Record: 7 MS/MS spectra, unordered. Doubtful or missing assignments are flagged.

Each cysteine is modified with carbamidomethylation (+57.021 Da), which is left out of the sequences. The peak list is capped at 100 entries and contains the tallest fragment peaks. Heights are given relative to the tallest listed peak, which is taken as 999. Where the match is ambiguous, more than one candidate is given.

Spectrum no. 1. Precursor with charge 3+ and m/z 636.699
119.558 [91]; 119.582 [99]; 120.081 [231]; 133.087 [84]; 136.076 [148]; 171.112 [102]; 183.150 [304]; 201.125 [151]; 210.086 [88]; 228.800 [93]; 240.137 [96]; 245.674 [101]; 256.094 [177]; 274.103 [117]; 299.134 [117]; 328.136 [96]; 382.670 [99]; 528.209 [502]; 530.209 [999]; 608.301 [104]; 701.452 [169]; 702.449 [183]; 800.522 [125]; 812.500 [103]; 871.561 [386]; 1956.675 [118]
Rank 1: DGTAAPIPSNIAVLLQVTK
Conf.: 60%
Peak identities:
* 871.561 = y8
* 256.094 = b3-H2O
* 701.452 = y6
* 800.522 = y7
* 299.134 = int PSN
* 274.103 = b3
* 608.301 = b7-H2O

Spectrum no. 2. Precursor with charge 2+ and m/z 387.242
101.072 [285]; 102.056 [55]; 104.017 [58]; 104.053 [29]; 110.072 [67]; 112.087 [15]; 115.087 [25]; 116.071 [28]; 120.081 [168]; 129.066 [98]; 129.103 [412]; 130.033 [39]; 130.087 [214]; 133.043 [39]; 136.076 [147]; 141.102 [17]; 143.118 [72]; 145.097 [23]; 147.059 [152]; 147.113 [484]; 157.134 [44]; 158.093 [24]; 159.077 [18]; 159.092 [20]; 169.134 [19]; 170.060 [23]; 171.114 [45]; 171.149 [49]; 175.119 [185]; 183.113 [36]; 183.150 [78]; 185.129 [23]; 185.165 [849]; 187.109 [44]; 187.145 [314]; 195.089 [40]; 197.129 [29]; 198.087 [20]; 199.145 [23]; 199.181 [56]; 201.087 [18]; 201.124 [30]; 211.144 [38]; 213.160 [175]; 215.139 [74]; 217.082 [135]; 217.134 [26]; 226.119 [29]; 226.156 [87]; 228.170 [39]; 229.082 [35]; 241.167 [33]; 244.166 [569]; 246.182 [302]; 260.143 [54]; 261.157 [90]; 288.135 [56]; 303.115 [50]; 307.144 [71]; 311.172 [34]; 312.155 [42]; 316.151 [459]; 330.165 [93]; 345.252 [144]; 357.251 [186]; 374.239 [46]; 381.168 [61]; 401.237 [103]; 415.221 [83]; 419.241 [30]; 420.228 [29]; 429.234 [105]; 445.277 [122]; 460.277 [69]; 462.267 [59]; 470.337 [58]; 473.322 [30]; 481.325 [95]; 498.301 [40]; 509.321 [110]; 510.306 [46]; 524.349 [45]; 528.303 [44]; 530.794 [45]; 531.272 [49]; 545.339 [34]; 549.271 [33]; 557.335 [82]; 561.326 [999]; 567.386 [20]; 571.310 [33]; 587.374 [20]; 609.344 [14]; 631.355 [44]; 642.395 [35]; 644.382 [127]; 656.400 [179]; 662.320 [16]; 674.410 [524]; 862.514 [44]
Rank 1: VLTDVVK
Conf.: 99%
Peak identities:
* 561.326 = y5
* 185.165 = a2
* 674.410 = y6
* 147.113 = y1
* 316.151 = int TDV
* 129.103 = y1-H2O
* 246.182 = y2
* 130.087 = y1-NH3
* 656.400 = y6-H2O
* 213.160 = b2
* 345.252 = y3
* 429.234 = b4
* 330.165 = int LTD
* 415.221 = int TDVV
* 460.277 = y4
* 528.303 = b5
* 312.155 = int LTD-H2O
* 228.170 = y2-H2O

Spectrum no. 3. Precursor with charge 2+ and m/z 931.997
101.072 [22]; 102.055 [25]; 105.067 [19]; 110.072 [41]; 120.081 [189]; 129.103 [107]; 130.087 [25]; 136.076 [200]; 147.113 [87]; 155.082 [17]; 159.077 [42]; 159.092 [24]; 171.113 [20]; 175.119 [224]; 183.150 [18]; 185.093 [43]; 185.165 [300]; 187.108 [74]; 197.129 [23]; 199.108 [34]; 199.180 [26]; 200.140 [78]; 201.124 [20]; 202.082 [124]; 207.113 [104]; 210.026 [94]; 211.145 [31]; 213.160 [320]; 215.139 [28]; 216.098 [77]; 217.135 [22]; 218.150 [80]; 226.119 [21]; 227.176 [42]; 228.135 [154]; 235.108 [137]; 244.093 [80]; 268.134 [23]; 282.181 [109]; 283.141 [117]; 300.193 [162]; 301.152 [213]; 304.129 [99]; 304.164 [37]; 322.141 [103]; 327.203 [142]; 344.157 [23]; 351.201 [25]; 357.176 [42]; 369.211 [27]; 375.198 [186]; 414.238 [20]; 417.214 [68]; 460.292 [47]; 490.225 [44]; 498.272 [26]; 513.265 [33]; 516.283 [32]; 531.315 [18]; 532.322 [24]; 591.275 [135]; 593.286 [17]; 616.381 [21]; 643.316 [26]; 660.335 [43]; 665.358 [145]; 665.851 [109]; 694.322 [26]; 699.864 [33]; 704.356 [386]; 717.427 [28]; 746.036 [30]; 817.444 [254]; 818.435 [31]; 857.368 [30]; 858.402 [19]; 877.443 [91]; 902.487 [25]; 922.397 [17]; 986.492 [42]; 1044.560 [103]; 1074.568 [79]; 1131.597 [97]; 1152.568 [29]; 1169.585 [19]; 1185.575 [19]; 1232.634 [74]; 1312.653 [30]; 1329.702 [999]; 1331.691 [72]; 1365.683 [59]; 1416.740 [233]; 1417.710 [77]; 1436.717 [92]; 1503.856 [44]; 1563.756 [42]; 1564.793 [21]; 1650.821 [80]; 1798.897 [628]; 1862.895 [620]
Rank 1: LVSFSPTSNLILTDAER
Conf.: 99%
Peak identities:
* 1329.702 = y12
* 704.356 = y6
* 213.160 = b2
* 185.165 = a2
* 817.444 = y7
* 1416.740 = y13
* 175.119 = y1
* 120.081 = immonium F
* 375.198 = y3
* 300.193 = b3
* 228.135 = int NL
* 665.358 = y12²⁺
* 235.108 = int SF
* 591.275 = y5
* 202.082 = int SN
* 282.181 = b3-H2O
* 207.113 = int SF-CO
* 1044.560 = y9
* 322.141 = int SFS
* 304.129 = int SFS-H2O
* 1131.597 = y10
* 1650.821 = y15
* 200.140 = int NL-CO
* 187.108 = int VS
* 1232.634 = y11
* 490.225 = y4
* 185.093 = int SP
* 227.176 = int LI
* 304.164 = y2
* 199.108 = int PT
* 699.864 = y13-H2O²⁺
* 513.265 = int PTSNL
* 516.283 = b5-H2O
* 215.139 = int LT
* 199.180 = int LI-CO
* 102.055 = immonium E
* 197.129 = int LT-H2O
* 171.113 = int PT-CO

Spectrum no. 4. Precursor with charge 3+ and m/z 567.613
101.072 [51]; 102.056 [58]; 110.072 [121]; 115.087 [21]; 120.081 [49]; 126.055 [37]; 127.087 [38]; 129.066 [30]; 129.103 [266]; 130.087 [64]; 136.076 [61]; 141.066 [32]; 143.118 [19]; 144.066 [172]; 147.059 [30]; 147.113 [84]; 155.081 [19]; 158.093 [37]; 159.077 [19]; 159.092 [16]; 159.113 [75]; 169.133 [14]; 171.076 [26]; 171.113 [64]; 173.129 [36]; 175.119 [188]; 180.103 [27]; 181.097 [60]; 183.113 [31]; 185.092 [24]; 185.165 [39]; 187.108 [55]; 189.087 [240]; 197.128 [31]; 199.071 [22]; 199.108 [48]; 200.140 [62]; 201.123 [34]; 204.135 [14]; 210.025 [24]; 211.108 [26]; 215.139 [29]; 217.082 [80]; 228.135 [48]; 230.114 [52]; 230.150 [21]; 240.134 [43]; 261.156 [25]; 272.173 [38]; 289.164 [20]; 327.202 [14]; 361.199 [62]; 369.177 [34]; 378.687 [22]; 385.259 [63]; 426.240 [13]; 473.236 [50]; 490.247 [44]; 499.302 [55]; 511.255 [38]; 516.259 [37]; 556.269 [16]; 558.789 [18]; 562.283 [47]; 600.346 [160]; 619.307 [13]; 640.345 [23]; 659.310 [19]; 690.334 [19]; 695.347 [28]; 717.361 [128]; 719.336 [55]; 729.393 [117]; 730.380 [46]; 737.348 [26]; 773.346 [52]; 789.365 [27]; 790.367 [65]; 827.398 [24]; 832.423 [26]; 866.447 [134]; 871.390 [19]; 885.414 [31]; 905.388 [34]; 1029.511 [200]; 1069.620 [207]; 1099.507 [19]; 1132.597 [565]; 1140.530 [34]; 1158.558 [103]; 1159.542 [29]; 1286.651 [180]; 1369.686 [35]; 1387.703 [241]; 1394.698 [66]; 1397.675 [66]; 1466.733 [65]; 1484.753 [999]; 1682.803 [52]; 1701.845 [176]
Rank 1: DTPTKEYHETNPLR
Conf.: 99%
Peak identities:
* 1484.753 = y12
* 1387.703 = y11
* 189.087 = a2
* 1029.511 = y8
* 175.119 = y1
* 1286.651 = y10
* 600.346 = y5
* 866.447 = y7
* 110.072 = immonium H
* 729.393 = y6
* 1158.558 = y9
* 217.082 = b2
* 1466.733 = y12-H2O
* 171.113 = int TP-CO
* 385.259 = y3
* 136.076 = immonium Y
* 181.097 = int TP-H2O
* 102.056 = immonium E
* 499.302 = y4
* 199.108 = int TP
* 158.093 = y1-NH3
* 1369.686 = y11-H2O
* 199.071 = b2-H2O
* 230.150 = int TK
* 327.202 = int PTK
* 619.307 = int PTKEY

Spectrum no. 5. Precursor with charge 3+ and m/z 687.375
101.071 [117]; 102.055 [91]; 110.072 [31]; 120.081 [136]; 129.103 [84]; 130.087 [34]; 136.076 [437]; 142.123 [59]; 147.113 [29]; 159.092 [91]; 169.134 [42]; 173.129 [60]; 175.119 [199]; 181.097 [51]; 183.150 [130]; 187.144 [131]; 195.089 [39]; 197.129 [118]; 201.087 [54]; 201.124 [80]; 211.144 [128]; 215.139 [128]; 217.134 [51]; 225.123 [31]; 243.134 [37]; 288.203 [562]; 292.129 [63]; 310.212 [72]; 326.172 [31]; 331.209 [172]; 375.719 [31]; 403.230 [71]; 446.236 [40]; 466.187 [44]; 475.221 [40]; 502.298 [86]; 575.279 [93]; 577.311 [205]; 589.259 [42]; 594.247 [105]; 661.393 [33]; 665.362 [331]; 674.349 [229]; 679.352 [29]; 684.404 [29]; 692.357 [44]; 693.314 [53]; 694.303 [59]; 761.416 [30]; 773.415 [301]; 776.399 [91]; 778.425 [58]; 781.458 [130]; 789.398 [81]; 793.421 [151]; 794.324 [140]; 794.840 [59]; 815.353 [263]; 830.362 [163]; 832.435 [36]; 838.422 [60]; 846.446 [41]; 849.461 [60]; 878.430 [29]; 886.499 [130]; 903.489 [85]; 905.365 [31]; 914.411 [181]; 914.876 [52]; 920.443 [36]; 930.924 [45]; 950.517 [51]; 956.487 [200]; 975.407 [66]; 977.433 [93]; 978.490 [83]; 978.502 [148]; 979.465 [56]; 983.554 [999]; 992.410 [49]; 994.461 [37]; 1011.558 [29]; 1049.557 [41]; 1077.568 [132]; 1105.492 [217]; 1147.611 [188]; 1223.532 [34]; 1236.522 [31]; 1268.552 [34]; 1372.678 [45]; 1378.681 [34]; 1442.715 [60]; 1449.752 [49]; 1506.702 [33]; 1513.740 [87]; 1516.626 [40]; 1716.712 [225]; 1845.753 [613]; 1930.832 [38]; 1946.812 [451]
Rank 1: GHKIENVAEVPLVVEDGVR
Conf.: 99%
Peak identities:
* 983.554 = y9
* 773.415 = y7
* 674.349 = y6
* 175.119 = y1
* 331.209 = y3
* 978.502 = b9
* 1077.568 = b10
* 886.499 = y8
* 575.279 = y5
* 102.055 = immonium E
* 310.212 = int VPL
* 849.461 = b8
* 778.425 = b7
* 446.236 = y4
* 195.089 = b2
* 832.435 = b8-NH3
* 110.072 = immonium H
* 326.172 = int EVP
* 679.352 = b6

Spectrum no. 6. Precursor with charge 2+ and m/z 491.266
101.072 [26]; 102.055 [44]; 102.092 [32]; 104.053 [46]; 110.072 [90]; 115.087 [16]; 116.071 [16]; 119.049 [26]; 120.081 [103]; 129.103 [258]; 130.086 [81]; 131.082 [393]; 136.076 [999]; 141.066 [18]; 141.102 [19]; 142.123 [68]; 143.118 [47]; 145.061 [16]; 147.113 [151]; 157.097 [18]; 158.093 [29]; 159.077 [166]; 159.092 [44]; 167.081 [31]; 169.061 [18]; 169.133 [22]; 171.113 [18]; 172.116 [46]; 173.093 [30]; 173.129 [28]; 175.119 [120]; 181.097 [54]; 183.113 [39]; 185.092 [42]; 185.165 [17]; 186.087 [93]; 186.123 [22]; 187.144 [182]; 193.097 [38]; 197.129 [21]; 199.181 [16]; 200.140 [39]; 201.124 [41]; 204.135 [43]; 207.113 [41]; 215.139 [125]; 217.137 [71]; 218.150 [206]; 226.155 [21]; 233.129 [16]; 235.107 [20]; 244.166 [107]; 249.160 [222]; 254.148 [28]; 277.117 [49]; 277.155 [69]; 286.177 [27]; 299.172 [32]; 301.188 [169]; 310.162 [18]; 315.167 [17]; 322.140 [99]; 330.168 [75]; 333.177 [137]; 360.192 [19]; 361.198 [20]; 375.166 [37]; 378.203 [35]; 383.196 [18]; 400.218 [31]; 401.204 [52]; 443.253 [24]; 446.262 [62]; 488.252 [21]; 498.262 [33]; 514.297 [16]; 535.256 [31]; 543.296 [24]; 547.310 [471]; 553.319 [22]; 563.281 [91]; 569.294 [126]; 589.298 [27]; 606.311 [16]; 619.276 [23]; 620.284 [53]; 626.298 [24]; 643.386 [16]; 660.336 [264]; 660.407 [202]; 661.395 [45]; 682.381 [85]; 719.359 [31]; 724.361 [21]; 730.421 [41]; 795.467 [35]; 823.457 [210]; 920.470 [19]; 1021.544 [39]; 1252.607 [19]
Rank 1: SAYITLDAK
Conf.: 99%
Peak identities:
* 136.076 = immonium Y
* 547.310 = y5
* 131.082 = a2
* 129.103 = y1-H2O
* 249.160 = int YI-CO
* 823.457 = y7
* 218.150 = y2
* 187.144 = int IT-CO
* 159.077 = b2
* 147.113 = y1
* 333.177 = y3
* 215.139 = int IT
* 322.140 = b3
* 130.086 = y1-NH3
* 330.168 = int TLD
* 277.155 = int YI
* 446.262 = y4
* 401.204 = int TLDA
* 207.113 = int AY-CO
* 201.124 = y2-NH3
* 200.140 = y2-H2O
* 378.203 = int YIT
* 443.253 = int ITLD
* 197.129 = int IT-H2O
* 235.107 = int AY
* 360.192 = int YIT-H2O
* 141.066 = b2-H2O
* 315.167 = y3-H2O

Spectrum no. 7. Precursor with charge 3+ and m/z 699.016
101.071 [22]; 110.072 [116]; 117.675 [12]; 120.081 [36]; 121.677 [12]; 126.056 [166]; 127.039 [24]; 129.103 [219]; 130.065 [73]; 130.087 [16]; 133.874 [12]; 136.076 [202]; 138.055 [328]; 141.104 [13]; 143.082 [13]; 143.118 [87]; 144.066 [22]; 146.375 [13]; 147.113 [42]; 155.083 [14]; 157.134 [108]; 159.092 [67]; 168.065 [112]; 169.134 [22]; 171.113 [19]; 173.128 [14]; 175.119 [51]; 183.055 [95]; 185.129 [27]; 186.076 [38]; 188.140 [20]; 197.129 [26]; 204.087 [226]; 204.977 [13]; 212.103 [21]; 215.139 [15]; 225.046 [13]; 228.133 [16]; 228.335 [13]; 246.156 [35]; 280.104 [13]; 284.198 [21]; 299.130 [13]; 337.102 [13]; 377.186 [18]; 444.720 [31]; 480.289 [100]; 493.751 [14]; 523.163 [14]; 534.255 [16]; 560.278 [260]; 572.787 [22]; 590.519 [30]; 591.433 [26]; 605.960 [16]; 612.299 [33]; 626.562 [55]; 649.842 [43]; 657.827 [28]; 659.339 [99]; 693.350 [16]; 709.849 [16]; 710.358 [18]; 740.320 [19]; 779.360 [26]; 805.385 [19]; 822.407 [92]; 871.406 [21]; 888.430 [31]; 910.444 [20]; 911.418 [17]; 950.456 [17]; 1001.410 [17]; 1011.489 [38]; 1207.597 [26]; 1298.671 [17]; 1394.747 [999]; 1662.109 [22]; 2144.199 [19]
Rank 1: VADHKEHAPVTEAVCYLR
Conf.: 90%
Peak identities:
* 136.076 = immonium Y
* 110.072 = immonium H
* 143.118 = a2
* 175.119 = y1
* 1011.489 = y8
* 888.430 = b8
* 444.720 = b8²⁺
* 657.827 = b12²⁺
* 871.406 = b8-NH3
* 212.103 = b4²⁺
* 910.444 = y7
* 171.113 = b2
* 710.358 = y5
* 693.350 = b13²⁺

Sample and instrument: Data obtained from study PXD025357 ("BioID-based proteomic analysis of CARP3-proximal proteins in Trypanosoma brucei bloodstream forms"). Species of origin: Trypanosoma brucei. The study asks which proteins lie close to the flagellar tip protein CARP3, which is needed for social motility and tsetse fly salivary gland colonization in Trypanosoma brucei. Cleaved with trypsin. MS/MS acquired on Q Exactive. Where isotope peaks gave a fragment's charge, it was converted to its singly charged m/z.